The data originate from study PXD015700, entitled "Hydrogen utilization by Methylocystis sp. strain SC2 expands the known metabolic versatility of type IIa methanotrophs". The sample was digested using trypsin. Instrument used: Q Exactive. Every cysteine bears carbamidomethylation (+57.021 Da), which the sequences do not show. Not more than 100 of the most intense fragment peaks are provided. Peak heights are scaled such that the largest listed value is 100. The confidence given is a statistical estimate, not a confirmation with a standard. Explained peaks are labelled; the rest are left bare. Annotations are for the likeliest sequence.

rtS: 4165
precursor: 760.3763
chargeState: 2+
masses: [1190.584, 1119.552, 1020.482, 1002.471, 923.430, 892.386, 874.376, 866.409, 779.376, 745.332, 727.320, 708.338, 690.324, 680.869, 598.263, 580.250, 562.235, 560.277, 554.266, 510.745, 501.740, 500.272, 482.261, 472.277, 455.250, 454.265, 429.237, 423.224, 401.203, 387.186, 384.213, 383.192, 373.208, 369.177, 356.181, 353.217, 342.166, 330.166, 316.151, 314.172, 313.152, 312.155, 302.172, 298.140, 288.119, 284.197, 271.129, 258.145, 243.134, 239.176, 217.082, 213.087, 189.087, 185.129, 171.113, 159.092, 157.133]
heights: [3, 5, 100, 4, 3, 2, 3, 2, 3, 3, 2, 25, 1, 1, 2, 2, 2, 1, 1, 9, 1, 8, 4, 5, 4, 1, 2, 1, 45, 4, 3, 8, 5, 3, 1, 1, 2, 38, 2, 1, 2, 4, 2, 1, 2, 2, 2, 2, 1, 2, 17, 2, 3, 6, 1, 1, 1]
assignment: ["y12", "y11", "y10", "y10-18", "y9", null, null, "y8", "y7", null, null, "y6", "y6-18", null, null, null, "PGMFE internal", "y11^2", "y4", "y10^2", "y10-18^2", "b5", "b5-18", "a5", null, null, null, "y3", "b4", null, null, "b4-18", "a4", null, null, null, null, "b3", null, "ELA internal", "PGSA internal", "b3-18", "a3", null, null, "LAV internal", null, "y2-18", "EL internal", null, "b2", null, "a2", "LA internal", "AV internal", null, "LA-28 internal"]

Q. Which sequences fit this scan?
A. SELAVPGSAPGMFEK (very strong, 99%)

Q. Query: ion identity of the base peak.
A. The m/z 1020.482 peak is y10, meaning the last 10 residues (PGSAPGMFEK), charge 1+.

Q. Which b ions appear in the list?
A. b2, b3, b4 and b5.

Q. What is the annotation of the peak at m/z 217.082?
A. m/z 217.082: b2, the first 2 residues (SE), charge 1+.